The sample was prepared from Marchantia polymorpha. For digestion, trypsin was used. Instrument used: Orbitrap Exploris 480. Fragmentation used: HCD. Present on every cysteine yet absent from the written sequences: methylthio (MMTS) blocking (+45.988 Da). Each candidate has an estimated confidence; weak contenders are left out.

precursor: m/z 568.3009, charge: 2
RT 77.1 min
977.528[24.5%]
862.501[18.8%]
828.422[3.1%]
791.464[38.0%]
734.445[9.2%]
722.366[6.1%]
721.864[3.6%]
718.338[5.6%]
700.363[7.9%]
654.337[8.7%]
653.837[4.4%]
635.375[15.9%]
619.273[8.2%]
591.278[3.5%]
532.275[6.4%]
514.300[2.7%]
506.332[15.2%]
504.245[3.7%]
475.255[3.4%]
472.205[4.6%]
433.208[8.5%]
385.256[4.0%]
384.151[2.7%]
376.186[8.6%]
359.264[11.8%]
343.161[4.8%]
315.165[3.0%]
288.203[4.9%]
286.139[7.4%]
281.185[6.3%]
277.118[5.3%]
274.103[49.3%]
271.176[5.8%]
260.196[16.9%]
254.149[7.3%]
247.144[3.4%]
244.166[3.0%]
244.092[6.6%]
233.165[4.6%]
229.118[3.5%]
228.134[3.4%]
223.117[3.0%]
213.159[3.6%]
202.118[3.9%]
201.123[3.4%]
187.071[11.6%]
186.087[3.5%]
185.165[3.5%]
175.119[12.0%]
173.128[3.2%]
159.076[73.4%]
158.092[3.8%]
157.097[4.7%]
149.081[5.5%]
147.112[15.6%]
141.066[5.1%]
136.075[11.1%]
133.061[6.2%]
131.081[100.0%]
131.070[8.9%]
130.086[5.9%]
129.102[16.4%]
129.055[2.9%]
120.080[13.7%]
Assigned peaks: 147.112 = y1 | 260.196 = y2 | 359.264 = y3 | 506.332 = y4 | 635.375 = y5 | 734.445 = y6 | 791.464 = y7 | 862.501 = y8 | 977.528 = y9 | 159.076 = b2 | 274.103 = b3 | 129.102 = y1-18 | 130.086 = y1-17 | 141.066 = b2-18 | 384.151 = b5-18 | 131.081 = a2 | 157.097 = int GV | 185.165 = int VL-28 | 187.071 = int AD | 201.123 = int VE-28 | 213.159 = int VL | 228.134 = int AGV | 229.118 = int VE | 244.092 = int DAG | 247.144 = int FV | 277.118 = int EF | 286.139 = int GVE | 343.161 = int DAGV | 376.186 = int VEF | 433.208 = int GVEF | 475.255 = int VEFV | 120.080 = imm(F)
Best hit: SADAGVEFVLK 99%
Mods: none
Theoretical neutral mass: 1134.5921 Da
Precursor error: -4.3 ppm
Share of listed intensity explained: 75%
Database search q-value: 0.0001
Organism: Marchantia polymorpha
Neutral mass: 1134.587 Da
Order not shown by the fragments: S1-A2